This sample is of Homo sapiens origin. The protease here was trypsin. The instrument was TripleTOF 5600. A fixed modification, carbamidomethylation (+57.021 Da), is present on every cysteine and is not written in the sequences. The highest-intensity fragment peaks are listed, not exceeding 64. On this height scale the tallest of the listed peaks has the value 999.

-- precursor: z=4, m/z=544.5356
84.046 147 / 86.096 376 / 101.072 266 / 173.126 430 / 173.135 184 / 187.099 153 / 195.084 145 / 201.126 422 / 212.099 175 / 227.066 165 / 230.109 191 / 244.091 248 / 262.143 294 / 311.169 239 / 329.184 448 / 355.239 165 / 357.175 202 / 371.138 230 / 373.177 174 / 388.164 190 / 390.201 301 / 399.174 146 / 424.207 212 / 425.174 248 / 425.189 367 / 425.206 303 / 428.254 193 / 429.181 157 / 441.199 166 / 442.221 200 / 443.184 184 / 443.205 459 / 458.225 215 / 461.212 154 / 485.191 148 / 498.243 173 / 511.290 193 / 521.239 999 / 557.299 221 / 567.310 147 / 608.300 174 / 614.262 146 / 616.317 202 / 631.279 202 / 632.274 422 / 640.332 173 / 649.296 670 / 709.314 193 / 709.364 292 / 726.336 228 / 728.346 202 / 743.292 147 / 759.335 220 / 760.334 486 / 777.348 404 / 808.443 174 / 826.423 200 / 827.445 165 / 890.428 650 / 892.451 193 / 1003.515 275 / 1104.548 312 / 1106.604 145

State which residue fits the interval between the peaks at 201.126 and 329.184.
The gap comes to 128.058. The residue that fits is glutamine (Q), residue mass 128.059.

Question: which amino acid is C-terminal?
Lysine, symbol K.

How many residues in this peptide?
Residues: 19.

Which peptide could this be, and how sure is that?
1. TVQDLTSVVQTLLQQMQDK, near certain, 99%

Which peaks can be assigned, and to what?
y4 at 521.24, y5 at 649.30, y7 at 890.43, y6-NH3 at 760.33, b3 at 329.18, a2 at 173.13, b2 at 201.13, y5-NH3 at 632.27, y6 at 777.35, imm. L/I at 86.10, y3 at 390.20, y2 at 262.14, y8 at 1003.52, imm. Q at 101.07, b3-H2O at 311.17, b5 at 557.30, y6-H2O at 759.34, internal QDLT at 458.23, internal QDL at 357.18, y5-H2O at 631.28, b7-NH3 at 728.35, b8-H2O at 826.42, internal VVQT at 428.25, internal QQM at 388.16, y3-NH3 at 373.18, y10-NH3++ at 608.30, b6-H2O at 640.33